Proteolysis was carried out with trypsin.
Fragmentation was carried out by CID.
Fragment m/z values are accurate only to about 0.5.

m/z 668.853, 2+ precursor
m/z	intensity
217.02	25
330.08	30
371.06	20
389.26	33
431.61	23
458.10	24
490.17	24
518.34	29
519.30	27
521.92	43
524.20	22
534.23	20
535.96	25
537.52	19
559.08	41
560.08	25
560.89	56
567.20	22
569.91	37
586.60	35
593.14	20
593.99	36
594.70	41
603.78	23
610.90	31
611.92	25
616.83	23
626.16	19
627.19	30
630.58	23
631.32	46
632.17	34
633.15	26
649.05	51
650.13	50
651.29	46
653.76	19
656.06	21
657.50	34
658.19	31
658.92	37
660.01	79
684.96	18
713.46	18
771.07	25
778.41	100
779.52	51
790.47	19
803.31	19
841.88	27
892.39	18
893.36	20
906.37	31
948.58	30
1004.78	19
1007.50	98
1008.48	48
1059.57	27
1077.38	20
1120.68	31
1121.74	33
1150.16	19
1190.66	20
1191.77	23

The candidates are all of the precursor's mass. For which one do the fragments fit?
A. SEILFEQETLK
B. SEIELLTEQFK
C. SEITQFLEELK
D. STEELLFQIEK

C

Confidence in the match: 0.99
Annotation:
| m/z | ion |
|---|---|
| 217.02 | b2 |
| 330.08 | b3 |
| 389.26 | y3 |
| 518.34 | y4 |
| 559.08 | b5 |
| 560.89 | y9++ |
| 631.32 | y5 |
| 660.01 | prec-H2O++ |
| 778.41 | y6 |
| 779.52 | y6 13C |
| 906.37 | y7 |
| 948.58 | b8 |
| 1007.50 | y8 |
| 1008.48 | y8 13C |
| 1059.57 | b9-H2O |
| 1077.38 | b9 |
| 1120.68 | y9 |
| 1190.66 | b10 |